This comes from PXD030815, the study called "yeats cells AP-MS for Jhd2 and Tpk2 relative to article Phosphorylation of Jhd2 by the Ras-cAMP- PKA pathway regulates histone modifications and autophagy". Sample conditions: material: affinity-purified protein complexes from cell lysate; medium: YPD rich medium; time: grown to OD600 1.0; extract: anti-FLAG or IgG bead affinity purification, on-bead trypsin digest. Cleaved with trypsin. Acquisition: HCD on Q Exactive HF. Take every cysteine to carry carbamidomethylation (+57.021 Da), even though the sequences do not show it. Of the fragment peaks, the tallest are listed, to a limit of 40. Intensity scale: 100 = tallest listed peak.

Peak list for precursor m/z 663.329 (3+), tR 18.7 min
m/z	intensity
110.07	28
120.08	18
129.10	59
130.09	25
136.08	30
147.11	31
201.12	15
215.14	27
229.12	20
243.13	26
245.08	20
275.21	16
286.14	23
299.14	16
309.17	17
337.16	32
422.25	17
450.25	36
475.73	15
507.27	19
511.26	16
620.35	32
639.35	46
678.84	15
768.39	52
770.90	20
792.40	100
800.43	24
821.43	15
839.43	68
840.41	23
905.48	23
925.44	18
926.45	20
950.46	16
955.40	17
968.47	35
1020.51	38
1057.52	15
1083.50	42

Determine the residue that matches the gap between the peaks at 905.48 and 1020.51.
Here the gap is 115.03, a match for aspartate (D) with its residue mass of 115.03.

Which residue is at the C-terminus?
Lysine, symbol K.

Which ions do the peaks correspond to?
{"147.11": "y1 +K", "275.21": "y2 +K", "639.35": "y5 +SNY", "768.39": "y6 +E", "839.43": "y7 +A", "968.47": "y8 +E", "1083.50": "y9 +D", "337.16": "b4", "450.25": "b5 +L", "507.27": "b6 +G", "620.35": "b7 +L", "792.40": "b9 +GD", "905.48": "b10 +L", "1020.51": "b11 +D", "129.10": "y1-H2O", "130.09": "y1-NH3", "950.46": "y8-H2O", "475.73": "y8-H2O^2", "309.17": "a4", "422.25": "a5", "201.12": "DL-CO internal", "229.12": "DL internal", "245.08": "DE internal", "286.14": "LGD internal", "110.07": "immonium H", "136.08": "immonium Y"}

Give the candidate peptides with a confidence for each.
1. GAAHLGLGDLDEAESNYKK (prob. 0.99)

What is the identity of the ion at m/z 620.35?
Assignment for m/z 620.35: b7, i.e. the first 7 residues (GAAHLGL), charge 1+.